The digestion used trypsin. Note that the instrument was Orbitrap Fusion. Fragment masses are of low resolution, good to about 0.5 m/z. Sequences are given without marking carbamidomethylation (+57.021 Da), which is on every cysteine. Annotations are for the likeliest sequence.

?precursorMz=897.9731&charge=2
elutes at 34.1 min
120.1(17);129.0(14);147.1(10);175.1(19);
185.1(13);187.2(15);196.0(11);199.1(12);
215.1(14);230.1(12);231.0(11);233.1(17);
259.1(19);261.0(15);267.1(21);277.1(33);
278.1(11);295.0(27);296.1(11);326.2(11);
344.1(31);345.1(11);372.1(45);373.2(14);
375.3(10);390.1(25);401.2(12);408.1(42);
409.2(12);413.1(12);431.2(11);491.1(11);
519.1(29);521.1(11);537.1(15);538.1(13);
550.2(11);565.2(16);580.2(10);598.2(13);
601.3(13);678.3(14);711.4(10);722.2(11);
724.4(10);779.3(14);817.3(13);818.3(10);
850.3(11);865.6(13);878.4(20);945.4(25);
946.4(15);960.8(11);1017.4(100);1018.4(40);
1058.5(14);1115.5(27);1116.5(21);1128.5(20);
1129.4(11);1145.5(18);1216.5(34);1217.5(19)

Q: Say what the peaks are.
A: Imm-F = 120.1, y1-H2O = 129.0, y1 = 147.1, b2-H2O = 259.1, y2-NH3 = 261.0, b2 = 277.1, b3-H2O = 372.1, b3-H2O 13C = 373.2, b3 = 390.1, b4-H2O = 519.1, b4 = 537.1, y5 = 565.2, y6 = 678.3, y9 = 1017.4, y9 13C = 1018.4, y10-NH3 = 1128.5, y10-NH3 13C = 1129.4, y10 = 1145.5

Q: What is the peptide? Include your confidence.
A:
1. EM(+15.99)IFLQPEILSTVMK - 0.99

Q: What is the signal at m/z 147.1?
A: The peak at m/z 147.1 is assigned to y1, which represents the last residue (K), charge 1+.

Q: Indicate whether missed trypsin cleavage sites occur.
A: No site was missed.

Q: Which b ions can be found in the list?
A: b2, b3 and b4.